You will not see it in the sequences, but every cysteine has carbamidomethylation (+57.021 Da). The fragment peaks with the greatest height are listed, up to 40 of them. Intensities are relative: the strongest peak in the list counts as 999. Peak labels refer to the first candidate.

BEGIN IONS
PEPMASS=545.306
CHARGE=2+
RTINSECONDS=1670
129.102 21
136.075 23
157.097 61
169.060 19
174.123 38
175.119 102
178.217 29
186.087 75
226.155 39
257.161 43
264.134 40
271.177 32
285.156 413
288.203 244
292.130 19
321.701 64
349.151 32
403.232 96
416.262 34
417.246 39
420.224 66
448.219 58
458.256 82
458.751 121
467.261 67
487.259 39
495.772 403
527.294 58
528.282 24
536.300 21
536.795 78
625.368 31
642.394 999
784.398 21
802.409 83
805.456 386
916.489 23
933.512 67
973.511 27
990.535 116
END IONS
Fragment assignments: 642.394 = y5, 285.156 = b3, 495.772 = y8++, 805.456 = y6, 288.203 = y2, 458.751 = y7-NH3++, 990.535 = y8, 175.119 = y1, 403.232 = y6++, 802.409 = b7, 536.795 = precursor-NH3++, 186.087 = internal GQ, 467.261 = y7++, 933.512 = y7, 420.224 = a4, 321.701 = y5++, 157.097 = b2, 448.219 = b4, 257.161 = a3, 264.134 = internal QY-CO, 417.246 = y3, 487.259 = y8-NH3++, 226.155 = internal PK, 349.151 = internal GQY, 271.177 = y2-NH3, 625.368 = y5-NH3, 973.511 = y8-NH3, 916.489 = y7-NH3, 136.075 = imm Y, 784.398 = b7-H2O, 129.102 = a2, 536.300 = precursor-H2O++, 292.130 = internal QY
Peptide: VGQYPKELR
Conf.: 0.99
Alternatives: n/a
Modified residues: none | Calculated monoisotopic mass: 1088.5978 Da

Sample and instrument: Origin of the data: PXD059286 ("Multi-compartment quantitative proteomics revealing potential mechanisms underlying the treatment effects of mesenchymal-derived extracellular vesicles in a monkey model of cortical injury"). The sample derives from Macaca mulatta. The sample: material: depleted plasma; health: cortical injury of primary motor cortex; time: 14 days after injury (before second infusion). Protease for the digest: trypsin. Spectra were recorded on Orbitrap Fusion Lumos using HCD fragmentation.